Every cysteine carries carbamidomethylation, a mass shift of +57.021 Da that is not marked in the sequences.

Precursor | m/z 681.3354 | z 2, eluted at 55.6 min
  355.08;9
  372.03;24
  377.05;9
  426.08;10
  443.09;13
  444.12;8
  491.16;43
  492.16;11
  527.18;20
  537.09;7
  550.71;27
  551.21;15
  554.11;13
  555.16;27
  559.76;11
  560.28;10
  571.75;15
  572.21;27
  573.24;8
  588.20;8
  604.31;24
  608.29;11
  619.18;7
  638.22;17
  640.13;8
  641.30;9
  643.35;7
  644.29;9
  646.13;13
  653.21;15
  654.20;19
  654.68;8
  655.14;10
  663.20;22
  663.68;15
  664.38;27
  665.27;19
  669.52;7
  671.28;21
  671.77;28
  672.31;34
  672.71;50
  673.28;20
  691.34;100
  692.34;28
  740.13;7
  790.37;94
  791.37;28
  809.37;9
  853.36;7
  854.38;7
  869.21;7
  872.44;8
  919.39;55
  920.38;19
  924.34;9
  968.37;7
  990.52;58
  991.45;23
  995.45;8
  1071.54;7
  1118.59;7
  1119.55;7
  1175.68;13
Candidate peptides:
1. WGQAEVSLNMAR - 99%
Calculated monoisotopic mass: 1360.6558 Da; Precursor mass error: +0.4 ppm; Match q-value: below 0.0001
Fragment ions: 377.05: y3 | 491.16: y4 | 604.31: y5 | 691.34: y6 | 790.37: y7 | 919.39: y8 | 990.52: y9 | 1118.59: y10 | 559.76: y10++ | 1175.68: y11 | 372.03: b3 | 443.09: b4 | 572.21: b5 | 671.28: b6 | 355.08: b3-NH3 | 426.08: b4-NH3 | 554.11: b5-H2O | 555.16: b5-NH3 | 653.21: b6-H2O | 654.20: b6-NH3 | 853.36: b8-H2O | 968.37: b9-NH3 | 643.35: a6 | 672.71: p-H2O++ | 492.16: y4 isotope | 573.24: b5 isotope | 692.34: y6 isotope | 791.37: y7 isotope | 920.38: y8 isotope | 991.45: y9 isotope

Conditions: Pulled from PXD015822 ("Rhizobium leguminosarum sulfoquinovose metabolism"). The sample originates from Rhizobium cf. leguminosarum. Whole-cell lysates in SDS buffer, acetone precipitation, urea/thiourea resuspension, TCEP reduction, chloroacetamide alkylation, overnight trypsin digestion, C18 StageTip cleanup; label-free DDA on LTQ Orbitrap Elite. Recorded for this sample: material: whole cell lysate; treatment: sulfoquinovose. The peptides result from digestion with trypsin. Instrument: LTQ Orbitrap Elite; fragmentation: CID. MS2 resolution: low (0.5 m/z tolerance).